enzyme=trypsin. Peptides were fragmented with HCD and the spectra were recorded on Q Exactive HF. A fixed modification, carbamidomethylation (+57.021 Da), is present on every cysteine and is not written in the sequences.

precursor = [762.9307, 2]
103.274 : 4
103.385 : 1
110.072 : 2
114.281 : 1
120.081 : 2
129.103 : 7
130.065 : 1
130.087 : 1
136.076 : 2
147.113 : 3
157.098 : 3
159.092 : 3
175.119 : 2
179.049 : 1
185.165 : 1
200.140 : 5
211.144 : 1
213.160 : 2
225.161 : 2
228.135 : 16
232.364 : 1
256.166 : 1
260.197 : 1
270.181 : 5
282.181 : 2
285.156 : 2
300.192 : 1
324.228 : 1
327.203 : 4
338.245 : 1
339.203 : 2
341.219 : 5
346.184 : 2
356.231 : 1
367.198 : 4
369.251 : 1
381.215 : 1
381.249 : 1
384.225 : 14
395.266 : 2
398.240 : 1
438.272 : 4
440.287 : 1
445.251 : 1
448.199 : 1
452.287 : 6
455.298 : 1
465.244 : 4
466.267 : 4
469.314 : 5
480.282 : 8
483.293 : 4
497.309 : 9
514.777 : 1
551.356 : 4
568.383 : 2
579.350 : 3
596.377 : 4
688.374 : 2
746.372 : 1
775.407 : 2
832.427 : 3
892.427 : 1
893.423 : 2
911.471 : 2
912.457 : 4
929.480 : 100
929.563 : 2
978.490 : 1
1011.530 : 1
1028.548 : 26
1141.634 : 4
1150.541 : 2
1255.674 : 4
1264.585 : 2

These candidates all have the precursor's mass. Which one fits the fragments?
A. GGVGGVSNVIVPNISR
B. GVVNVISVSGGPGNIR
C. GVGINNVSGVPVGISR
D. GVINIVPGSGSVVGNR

Answer: D
Matched ions (b and y): 1 for A, 3 for B, 3 for C and 17 for D.

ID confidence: 0.99
Assigned peaks:
m/z 129.103: a2
m/z 157.098: b2
m/z 175.119: y1
m/z 185.165: internal VI-28
m/z 200.140: internal IN-28
m/z 213.160: internal VI
m/z 228.135: internal IN
m/z 256.166: internal VVG
m/z 270.181: b3
m/z 327.203: internal VIN
m/z 341.219: internal INI
m/z 346.184: y3
m/z 356.231: a4
m/z 367.198: b4-17
m/z 384.225: b4
m/z 440.287: internal VINI
m/z 445.251: y4
m/z 465.244: y10^2+
m/z 469.314: a5
m/z 480.282: b5-17
m/z 497.309: b5
m/z 514.777: y11^2+
m/z 568.383: a6
m/z 579.350: b6-17
m/z 596.377: b6
m/z 688.374: y7
m/z 775.407: y8
m/z 832.427: y9
m/z 911.471: y10-18
m/z 912.457: y10-17
m/z 929.480: y10
m/z 1011.530: y11-17
m/z 1028.548: y11
m/z 1141.634: y12
m/z 1255.674: y13